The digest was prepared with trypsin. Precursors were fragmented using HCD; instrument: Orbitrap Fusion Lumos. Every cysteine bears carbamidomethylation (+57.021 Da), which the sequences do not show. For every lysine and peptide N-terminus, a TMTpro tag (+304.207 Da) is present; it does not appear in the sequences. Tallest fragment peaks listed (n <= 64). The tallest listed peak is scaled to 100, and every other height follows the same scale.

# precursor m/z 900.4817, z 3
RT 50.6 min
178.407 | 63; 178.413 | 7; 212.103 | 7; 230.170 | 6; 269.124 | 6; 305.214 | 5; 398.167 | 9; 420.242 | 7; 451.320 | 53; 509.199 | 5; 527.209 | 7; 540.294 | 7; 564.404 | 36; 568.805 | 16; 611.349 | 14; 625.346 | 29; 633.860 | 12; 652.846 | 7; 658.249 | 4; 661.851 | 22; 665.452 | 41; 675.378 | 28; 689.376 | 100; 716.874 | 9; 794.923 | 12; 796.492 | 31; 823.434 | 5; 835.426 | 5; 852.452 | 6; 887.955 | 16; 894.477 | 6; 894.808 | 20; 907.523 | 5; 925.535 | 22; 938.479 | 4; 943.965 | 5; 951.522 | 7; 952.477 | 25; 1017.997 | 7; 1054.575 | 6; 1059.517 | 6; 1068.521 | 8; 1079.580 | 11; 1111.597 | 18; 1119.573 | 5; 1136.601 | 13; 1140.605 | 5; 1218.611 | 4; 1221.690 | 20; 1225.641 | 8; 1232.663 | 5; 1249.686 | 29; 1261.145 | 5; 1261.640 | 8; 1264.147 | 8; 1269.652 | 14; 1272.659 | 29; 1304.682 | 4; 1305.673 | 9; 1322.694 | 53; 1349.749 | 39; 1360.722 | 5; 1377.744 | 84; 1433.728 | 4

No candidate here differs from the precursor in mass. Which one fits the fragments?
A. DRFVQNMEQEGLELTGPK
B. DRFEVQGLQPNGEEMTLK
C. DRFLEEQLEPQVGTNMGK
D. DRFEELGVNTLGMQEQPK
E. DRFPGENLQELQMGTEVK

Candidate B. Looking at matched b and y ions, we get 3 for A, 28 for B, 3 for C, 4 for D and 3 for E.

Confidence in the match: confident
Identified fragments:
mz,ion
689.376,b9 2+
1377.744,b9
451.320,y1
1322.694,y9
665.452,y3
1349.749,a9
564.404,y2
796.492,y4
625.346,b8 2+
1249.686,b8
952.477,b14 2+
925.535,y5
661.851,y9 2+
1221.690,a8
894.808,precursor-NH3 3+
1111.597,y7
887.955,b13 2+
568.805,b7 2+
1136.601,b7
794.923,b11 2+
1079.580,b6
1305.673,y9-NH3
716.874,y10-H2O 2+
398.167,int PNGE
1225.641,y8
1068.521,b16 2+
212.103,int PN
540.294,b6 2+
951.522,b5
652.846,y9-H2O 2+
527.209,int PNGEE
1017.997,b15 2+
420.242,b1
269.124,int PNG
852.452,b4
1054.575,y6
1059.517,b16-H2O 2+
894.477,precursor-H2O 3+
1360.722,b9-NH3
907.523,y5-H2O
823.434,b12 2+
1119.573,b7-NH3
1232.663,b8-NH3
943.965,b14-NH3 2+
1140.605,y17 2+
305.214,whole tag
835.426,b4-NH3
1433.728,y10-NH3
1304.682,y9-H2O
658.249,int PNGEEM